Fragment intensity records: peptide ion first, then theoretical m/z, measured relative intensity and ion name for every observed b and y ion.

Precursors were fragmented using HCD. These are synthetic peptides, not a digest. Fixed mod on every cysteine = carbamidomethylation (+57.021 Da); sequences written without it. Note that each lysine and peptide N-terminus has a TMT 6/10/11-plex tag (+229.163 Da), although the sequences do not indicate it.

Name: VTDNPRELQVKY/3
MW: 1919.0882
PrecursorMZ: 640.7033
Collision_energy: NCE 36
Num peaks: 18
182.081 36 y1
329.239 180 b1
430.286 60 b2
456.759 84 b6²⁺
521.280 48 b7²⁺
539.339 361 y2
545.313 999 b3
582.851 36 y7²⁺
638.407 301 y3
641.851 84 b9²⁺
659.356 578 b4
688.398 963 y9²⁺
691.385 48 b10²⁺
745.912 36 y10²⁺
766.466 253 y4
796.436 301 y11²⁺
879.550 217 y5
1008.593 229 y6

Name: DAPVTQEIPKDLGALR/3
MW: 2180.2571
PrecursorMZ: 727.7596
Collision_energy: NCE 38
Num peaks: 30
175.119 509 y1
288.203 50 y2
345.197 689 b1
359.240 30 y3
416.234 669 b2
513.287 120 b3
529.346 999 y5
549.845 330 y8²⁺
606.387 180 y9²⁺
612.355 470 b4
644.373 70 y6
670.909 30 y10²⁺
713.403 240 b5
734.938 20 y11²⁺
769.453 20 b10²⁺
785.462 50 y12²⁺
826.967 160 b11²⁺
834.996 10 y13²⁺
841.462 100 b6
883.522 80 y14²⁺
912.019 30 b13²⁺
919.041 50 y15²⁺
947.538 20 b14²⁺
970.504 210 b7
1001.630 10 y7
1004.080 50 b15²⁺
1083.588 80 b8
1098.683 230 y8
1211.767 40 y9
1340.810 20 y10

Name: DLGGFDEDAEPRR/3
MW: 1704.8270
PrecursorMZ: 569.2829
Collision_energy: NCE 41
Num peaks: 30
166.114 10 y2²⁺
175.119 789 y1
214.640 999 y3²⁺
279.161 30 y4²⁺
314.680 639 y5²⁺
331.220 20 y2
345.197 579 b1
372.193 120 y6²⁺
428.273 260 y3
436.715 200 y7²⁺
458.281 240 b2
494.228 20 y8²⁺
515.303 350 b3
557.315 20 y4
567.762 10 y9²⁺
572.324 819 b4
596.273 10 y10²⁺
624.784 40 y11²⁺
628.353 80 y5
681.326 70 y12²⁺
719.393 160 b5
743.379 30 y6
766.365 10 b12²⁺
834.419 320 b6
872.422 20 y7
963.462 40 b7
987.449 10 y8
1078.489 110 b8
1149.526 20 b9
1278.569 10 b10